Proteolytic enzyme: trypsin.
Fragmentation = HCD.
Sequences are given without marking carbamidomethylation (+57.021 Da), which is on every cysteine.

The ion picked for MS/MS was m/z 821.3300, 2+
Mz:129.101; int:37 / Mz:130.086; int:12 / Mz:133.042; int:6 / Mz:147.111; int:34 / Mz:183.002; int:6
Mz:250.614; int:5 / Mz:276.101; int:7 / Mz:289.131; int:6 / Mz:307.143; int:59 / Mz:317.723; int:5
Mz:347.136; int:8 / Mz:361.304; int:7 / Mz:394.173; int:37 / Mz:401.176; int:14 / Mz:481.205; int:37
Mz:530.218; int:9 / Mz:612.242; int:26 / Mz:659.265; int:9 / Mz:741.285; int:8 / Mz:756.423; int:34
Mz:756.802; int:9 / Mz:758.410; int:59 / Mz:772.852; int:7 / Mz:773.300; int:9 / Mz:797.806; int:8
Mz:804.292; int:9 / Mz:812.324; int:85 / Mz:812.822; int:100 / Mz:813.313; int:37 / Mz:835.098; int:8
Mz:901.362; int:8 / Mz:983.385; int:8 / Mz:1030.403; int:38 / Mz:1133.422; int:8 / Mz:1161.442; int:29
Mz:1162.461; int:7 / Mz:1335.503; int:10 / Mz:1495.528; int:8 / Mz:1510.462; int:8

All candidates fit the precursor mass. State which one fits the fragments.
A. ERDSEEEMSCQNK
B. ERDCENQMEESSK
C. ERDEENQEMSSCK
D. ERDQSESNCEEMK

Option C. Matching b and y ions: 4 for A, 5 for B, 17 for C and 4 for D.

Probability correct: 0.99
Labelled peaks:
129.101	y1-H2O
130.086	y1-NH3
133.042	imm(C(cam))
147.111	y1
289.131	y2-H2O
307.143	y2
394.173	y3
401.176	b3
481.205	y4
530.218	b4
612.242	y5
659.265	b5
741.285	y6
756.802	y12 2+
773.300	b6
812.324	precursor-H2O 2+
812.822	precursor-H2O 2+ M+1
901.362	b7
983.385	y8
1030.403	b8
1161.442	b9
1335.503	b11
1495.528	b12